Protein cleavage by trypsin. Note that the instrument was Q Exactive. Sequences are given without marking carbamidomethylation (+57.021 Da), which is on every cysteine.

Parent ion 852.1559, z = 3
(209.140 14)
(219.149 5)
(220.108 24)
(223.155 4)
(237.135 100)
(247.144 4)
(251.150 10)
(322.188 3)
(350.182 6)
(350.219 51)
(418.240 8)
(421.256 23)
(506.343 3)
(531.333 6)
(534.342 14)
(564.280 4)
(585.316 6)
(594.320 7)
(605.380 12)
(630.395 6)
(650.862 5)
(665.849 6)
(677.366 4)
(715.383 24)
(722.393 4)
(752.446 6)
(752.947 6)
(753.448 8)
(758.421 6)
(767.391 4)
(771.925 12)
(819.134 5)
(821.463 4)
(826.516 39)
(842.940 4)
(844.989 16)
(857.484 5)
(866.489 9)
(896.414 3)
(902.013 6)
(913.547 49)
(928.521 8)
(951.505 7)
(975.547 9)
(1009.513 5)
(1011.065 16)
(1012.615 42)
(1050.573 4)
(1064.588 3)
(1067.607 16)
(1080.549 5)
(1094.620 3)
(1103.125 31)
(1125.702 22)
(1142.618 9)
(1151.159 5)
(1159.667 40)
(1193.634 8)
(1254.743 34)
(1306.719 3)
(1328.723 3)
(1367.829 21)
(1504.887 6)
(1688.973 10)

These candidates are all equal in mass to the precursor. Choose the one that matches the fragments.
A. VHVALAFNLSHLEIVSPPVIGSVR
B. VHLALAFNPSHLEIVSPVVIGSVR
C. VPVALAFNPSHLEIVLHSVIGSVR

Answer B: VHLALAFNPSHLEIVSPVVIGSVR. How many b and y ions match? 5 for A, 31 for B and 4 for C.

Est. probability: 0.99
Fragment assignments: b_2 (237.135); b_3 (350.219); y_9 (913.547); y_10 (1012.615); y_22 2+ (1159.667); y_8 (826.516); y_12 (1254.743); y_21 2+ (1103.125); b_13 2+ (715.383); b_4 (421.256); y_11 (1125.702); y_13 (1367.829); y_19 2+ (1011.065); y_20 2+ (1067.607); y_16 2+ (844.989); a_2 (209.140); b_5 (534.342); b_14 2+ (771.925); b_6 (605.380); HL internal (251.150); y_16 (1688.973); y_18 2+ (975.547); b_8 (866.489); y_14 2+ isotope (753.448); y_4 (418.240); b_11 2+ (594.320); y_14 (1504.887); y_6 (630.395); y_14 2+ (752.947); b_11-H2O 2+ (585.316); y_17 2+ (902.013); b_7 (752.446); b_12 2+ (650.862); y_23 3+ (819.134); y_22-NH3 2+ (1151.159); HL-CO internal (223.155); PSHLEI internal (677.366); PSHLE internal (564.280); b_10 (1050.573); b_15 2+ (821.463); y_21-NH3 2+ (1094.620); a_5 (506.343); HLA internal (322.188)